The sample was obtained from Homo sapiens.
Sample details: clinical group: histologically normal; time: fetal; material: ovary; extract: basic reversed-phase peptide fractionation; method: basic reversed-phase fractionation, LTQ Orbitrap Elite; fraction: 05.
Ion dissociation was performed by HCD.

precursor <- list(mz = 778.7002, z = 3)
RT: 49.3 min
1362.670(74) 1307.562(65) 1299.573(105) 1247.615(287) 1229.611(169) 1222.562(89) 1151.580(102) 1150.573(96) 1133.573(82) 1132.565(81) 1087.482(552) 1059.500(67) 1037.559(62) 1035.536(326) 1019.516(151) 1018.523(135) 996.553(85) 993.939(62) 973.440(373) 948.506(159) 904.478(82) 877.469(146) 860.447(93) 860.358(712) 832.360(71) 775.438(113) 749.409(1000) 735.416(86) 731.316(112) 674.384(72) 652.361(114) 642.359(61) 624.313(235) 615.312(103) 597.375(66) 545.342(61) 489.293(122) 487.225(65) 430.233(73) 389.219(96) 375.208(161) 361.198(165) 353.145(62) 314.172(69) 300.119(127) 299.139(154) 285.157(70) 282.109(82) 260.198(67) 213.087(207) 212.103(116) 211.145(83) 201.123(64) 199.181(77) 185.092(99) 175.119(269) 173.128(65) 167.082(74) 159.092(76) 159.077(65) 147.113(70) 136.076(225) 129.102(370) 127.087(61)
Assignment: DC[+57.0215]DRAIEINPDSAQPYKWR
Match probability: 0.99
Modified residues: carbamidomethylation on C2
Theoretical neutral mass: 2333.0859 Da
Explained intensity: 71%
Bond coverage: 13 of 18
Labelled peaks: immonium Y 136.076, int(SA) 159.077, immonium W 159.092, y1 175.119, int(PD-CO) 185.092, int(NP) 212.103, int(PD) 213.087, int(PDS-H2O) 282.109, int(PDS) 300.119, int(AIE) 314.172, y2 361.198, y5(2+) 375.208, int(PYK) 389.219, b8(2+) 487.225, y3 489.293, y10-H2O(2+) 615.312, y10(2+) 624.313, y4 652.361, b6 731.316, y5 749.409, a7 832.360, b7 860.358, y6-NH3 860.447, y6 877.469, y7 948.506, b8 973.440, y8 1035.536, b9 1087.482, y9 1150.573, y9+i 1151.580, y10-H2O 1229.611, y10 1247.615, b11 1299.573